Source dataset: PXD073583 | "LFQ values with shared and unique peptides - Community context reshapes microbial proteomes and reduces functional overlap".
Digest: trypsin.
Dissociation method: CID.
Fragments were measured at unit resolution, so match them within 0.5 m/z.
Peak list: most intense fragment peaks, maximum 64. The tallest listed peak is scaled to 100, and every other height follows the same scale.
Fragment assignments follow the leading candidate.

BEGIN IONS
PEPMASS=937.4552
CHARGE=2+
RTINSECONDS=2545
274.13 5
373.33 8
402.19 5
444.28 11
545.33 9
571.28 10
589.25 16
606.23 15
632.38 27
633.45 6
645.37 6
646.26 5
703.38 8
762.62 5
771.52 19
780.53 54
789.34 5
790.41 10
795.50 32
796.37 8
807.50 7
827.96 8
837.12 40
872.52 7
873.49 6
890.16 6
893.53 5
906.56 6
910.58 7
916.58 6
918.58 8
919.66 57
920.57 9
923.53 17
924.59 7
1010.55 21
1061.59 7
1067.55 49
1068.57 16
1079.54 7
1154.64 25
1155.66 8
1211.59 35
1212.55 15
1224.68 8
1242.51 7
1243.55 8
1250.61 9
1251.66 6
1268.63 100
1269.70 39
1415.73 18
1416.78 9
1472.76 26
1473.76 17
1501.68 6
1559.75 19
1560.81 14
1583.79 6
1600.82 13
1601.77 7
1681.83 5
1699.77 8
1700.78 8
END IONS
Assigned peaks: y2 (274.13), y3 (373.33), y4 (444.28), y5 (545.33), y6 (632.38), y7 (795.50), y8 (923.53), y9 (1010.55), y10 (1067.55), y11 (1154.64), y12 (1211.59), y13 (1268.63), y14 (1415.73), y15 (1472.76), y16 (1559.75), y16^2 (780.53), y17^2 (837.12), b4 (402.19), b6 (606.23), b9 (807.50), b12 (1079.54), b13 (1242.51), b16 (1501.68), b17 (1600.82), b18 (1699.77), y8-NH3 (906.56), y13-H2O (1250.61), y16-H2O^2 (771.52), y17-H2O^2 (827.96), b6-NH3 (589.25), b7-H2O (645.37), b8-NH3 (703.38), b9-H2O (789.34), b9-NH3 (790.41), b12-H2O (1061.59), b13-H2O (1224.68), b17-NH3 (1583.79), b18-H2O (1681.83), y6 iso1 (633.45), y7 iso1 (796.37), y8 iso1 (924.59), y10 iso1 (1068.57), y11 iso1 (1155.66), y12 iso1 (1212.55), y13 iso1 (1269.70), y14 iso1 (1416.78), y15 iso1 (1473.76), y16 iso1 (1560.81), b17 iso1 (1601.77), b18 iso1 (1700.78)
Possible peptides: {"SNISGFGGSGSQYSTAVVR": "high"}
Modified residues: none; Elemental formula: C79H124N24O29; Monoisotopic mass: 1872.8966 Da; Precursor mass error: -0.4 ppm; Explained intensity: 85%; Backbone bonds with an ion: 17 of 18; From protein: ATP synthase subunit alpha (atpA, A0A1M6DXS7); Precursor neutral mass: 1872.896 Da; Stretches of unproven order: S1-N2